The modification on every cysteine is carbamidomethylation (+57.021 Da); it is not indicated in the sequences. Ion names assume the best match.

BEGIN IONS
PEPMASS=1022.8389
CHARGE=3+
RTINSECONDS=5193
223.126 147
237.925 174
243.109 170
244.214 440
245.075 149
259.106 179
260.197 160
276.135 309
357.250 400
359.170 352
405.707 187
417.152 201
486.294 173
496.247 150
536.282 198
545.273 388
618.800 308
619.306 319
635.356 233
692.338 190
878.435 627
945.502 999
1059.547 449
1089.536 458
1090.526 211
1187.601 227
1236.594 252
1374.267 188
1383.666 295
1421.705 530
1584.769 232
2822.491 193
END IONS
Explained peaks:
y8 945.502
b9 878.435
y12 1421.705
b11 1089.536
y9 1059.547
y3 357.250
b11++ 545.273
int PNF 359.170
b12++ M+1 619.306
int FQ 276.135
b12++ 618.800
b13 1383.666
b12 1236.594
b6 635.356
y13 1584.769
y10 1187.601
b5 536.282
b13++ 692.338
y4 486.294
int QN 243.109
y2 260.197
ID: LGDLHVGADPNFFVYSFQNPFNTEPLK
P(correct): 99%
PTMs: none | Calculated mass: 3065.4923 Da | Error: +0.8 ppm | Explained intensity: 77% | Cleavages seen: 14 of 26 | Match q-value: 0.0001 | Source protein: TLDc domain-containing protein (EHI_201280, C4M6Q7) | Observed mass: 3065.495 Da | Order not shown by the fragments: L1-H5, G7-D9, P10-N11, S16-F17, P20-T23, L26-K27

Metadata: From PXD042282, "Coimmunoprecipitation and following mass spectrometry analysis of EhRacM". The biological material was derived from Entamoeba histolytica HM-1:IMSS. Experimental condition: strain: HM-1:IMSS; material: trophozoites; genotype: HA-EhRacM overexpression; treatment: DSP crosslinking; medium: BIS medium; extract: anti-HA co-immunoprecipitation eluate. The sample was digested using trypsin. MS used: Orbitrap Fusion Lumos.